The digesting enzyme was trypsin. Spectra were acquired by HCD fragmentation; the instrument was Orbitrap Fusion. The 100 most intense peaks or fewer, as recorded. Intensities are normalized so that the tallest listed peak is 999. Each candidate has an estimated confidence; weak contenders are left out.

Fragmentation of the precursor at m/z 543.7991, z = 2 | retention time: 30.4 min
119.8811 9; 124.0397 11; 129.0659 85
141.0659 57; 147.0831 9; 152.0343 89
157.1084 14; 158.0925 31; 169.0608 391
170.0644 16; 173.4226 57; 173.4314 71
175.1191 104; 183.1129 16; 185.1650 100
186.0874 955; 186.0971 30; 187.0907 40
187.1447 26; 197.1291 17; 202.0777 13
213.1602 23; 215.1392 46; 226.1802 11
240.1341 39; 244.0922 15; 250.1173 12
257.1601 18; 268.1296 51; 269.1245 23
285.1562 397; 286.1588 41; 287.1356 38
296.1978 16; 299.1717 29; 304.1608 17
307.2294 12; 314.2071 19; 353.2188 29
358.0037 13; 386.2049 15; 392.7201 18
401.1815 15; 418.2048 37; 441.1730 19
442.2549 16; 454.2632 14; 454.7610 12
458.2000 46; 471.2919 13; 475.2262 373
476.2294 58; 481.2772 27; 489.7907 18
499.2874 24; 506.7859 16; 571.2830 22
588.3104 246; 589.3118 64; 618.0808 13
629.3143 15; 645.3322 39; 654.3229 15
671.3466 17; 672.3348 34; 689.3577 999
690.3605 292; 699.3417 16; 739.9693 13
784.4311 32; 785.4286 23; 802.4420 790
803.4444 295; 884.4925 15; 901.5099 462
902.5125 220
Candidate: AGGVIGSQELR
Assignment confidence: high
Calculated monoisotopic mass: 1085.5829 Da; Precursor error: +0.7 ppm; Backbone bonds with an ion: 5 of 10
Peaks accounted for: [(129.0659, "b2"), (157.1084, "y1-18"), (158.0925, "a3"), (175.1191, "y1"), (185.1650, "internal VI-28"), (186.0874, "b3"), (187.0907, "b3 13C"), (213.1602, "internal VI"), (257.1601, "a4"), (285.1562, "b4"), (286.1588, "b4 13C"), (386.2049, "internal IGSQ"), (392.7201, "y7-18^2+"), (442.2549, "y8-18^2+"), (671.3466, "y6-18"), (672.3348, "y6-17"), (689.3577, "y6"), (690.3605, "y6 13C"), (784.4311, "y7-18"), (785.4286, "y7-18 13C"), (802.4420, "y7"), (803.4444, "y7 13C"), (884.4925, "y8-17"), (901.5099, "y8"), (902.5125, "y8 13C")]